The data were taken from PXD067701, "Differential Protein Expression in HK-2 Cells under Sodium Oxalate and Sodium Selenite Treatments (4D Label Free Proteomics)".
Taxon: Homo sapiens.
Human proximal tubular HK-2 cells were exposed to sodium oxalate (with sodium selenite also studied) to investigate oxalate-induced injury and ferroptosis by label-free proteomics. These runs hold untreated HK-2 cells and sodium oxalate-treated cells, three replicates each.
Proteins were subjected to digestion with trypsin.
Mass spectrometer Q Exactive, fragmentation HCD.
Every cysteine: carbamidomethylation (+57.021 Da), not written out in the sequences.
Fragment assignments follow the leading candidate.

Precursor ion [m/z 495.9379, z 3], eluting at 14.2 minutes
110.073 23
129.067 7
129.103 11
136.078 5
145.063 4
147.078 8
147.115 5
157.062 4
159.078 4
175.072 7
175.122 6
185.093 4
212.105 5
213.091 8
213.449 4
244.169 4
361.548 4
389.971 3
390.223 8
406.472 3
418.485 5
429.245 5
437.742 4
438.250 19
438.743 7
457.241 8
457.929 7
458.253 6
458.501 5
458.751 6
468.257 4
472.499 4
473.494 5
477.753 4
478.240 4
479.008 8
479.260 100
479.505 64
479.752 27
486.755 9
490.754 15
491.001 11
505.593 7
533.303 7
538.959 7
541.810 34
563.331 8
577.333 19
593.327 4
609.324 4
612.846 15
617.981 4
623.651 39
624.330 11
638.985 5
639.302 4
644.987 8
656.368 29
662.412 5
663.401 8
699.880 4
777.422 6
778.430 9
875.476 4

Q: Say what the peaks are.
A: 175.12 is y1; 429.25 is y7++; 541.81 is y9++; 577.33 is y10++; 612.85 is y11++; 656.37 is y12++; 699.88 is y13++; 175.07 is b2; 533.30 is y9-NH3++; 157.06 is b2-H2O; 147.08 is a2

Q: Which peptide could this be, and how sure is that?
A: SSSAAPQRPISTQR [confident, 99%]

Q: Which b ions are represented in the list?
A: b2.

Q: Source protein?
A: Microtubule-associated protein RP/EB family member 1 (MAPRE1, Q15691), residues 155 to 168.